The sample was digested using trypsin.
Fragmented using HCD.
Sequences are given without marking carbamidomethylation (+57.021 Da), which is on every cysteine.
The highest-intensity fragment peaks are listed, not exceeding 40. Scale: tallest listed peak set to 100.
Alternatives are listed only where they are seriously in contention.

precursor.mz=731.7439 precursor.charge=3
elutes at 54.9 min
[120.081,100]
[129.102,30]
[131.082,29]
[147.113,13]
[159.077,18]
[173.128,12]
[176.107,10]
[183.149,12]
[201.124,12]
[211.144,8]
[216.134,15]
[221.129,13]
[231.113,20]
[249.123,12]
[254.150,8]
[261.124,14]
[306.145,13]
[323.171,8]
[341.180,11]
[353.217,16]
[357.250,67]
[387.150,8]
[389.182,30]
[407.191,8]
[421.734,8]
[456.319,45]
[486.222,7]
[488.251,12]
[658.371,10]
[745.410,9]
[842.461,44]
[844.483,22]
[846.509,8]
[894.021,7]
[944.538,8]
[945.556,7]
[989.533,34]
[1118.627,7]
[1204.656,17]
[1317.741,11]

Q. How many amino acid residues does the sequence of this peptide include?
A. It contains 21 residues.

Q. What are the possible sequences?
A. SAFTVGLTVLSKFPSSDVPIK
Confidence: 99%
Next best: none

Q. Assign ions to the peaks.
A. imm. F 120.081 | y1-H2O 129.102 | a2 131.082 | y1 147.113 | b2 159.077 | internal-TV-CO 173.128 | internal-PI-CO 183.149 | internal-TV 201.124 | internal-PI 211.144 | internal-SK 216.134 | internal-FT-CO 221.129 | internal-FT-H2O 231.113 | internal-FT 249.123 | b3 306.145 | y3 357.250 | internal-PSSD 387.150 | b4-H2O 389.182 | b4 407.191 | y8 2+ 421.734 | y4 456.319 | internal-PSSDV 486.222 | b5-H2O 488.251 | y6 658.371 | y7 745.410 | y8 842.461 | y16 2+ 844.483 | y17 2+ 894.021 | y18 2+ 944.538 | y9 989.533 | y11 1204.656 | y12 1317.741

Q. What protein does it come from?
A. Complement C1q and tumor necrosis factor-related protein 9B (C1QTNF9B, B2RNN3), residues 202 to 222.

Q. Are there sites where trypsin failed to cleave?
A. Cleavage did not occur after K12; the total is 1.